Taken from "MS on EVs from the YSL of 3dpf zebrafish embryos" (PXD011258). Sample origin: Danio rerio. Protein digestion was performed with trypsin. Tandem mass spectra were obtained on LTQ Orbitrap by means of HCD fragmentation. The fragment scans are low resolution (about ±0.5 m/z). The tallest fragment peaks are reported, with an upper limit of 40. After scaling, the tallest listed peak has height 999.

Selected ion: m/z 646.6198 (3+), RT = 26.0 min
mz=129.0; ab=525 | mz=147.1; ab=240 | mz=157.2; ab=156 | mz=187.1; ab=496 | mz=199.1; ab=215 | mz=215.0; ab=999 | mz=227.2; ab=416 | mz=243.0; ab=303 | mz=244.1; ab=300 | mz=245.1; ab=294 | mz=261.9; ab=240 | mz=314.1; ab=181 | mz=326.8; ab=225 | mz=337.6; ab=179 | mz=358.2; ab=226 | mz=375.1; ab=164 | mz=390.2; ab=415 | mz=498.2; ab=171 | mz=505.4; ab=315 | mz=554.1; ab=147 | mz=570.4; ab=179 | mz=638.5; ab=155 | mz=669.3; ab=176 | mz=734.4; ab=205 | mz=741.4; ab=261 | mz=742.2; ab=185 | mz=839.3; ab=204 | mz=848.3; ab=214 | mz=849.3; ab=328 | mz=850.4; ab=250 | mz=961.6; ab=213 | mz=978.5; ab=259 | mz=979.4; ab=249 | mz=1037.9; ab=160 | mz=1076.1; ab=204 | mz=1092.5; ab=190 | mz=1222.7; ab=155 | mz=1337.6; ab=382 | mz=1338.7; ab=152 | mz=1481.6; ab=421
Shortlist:
1) IEDVGSDDEEDTKDKDK: 0.99
Molecular formula: C77H124N20O38
Calculated monoisotopic mass: 1936.8385 Da
Share of listed intensity explained: 56%
Backbone bonds with an ion: 12 of 16
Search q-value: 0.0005
Protein: Heat shock protein HSP 90-beta (hsp90ab1, O57521)
Location: 249-265
Neutral mass: 1936.838 Da
Peaks accounted for:
m/z 215.0: a2
m/z 129.0: y1-H2O
m/z 1481.6: y13
m/z 390.2: y3
m/z 1337.6: y11
m/z 849.3: y7
m/z 505.4: y4
m/z 243.0: b2
m/z 741.4: y13++
m/z 978.5: y8
m/z 261.9: y2
m/z 147.1: y1
m/z 358.2: b3
m/z 848.3: y15++
m/z 734.4: y6
m/z 839.3: b15++ or y15-H2O++
m/z 669.3: y11++
m/z 1222.7: y10
m/z 1338.7: y11 M+1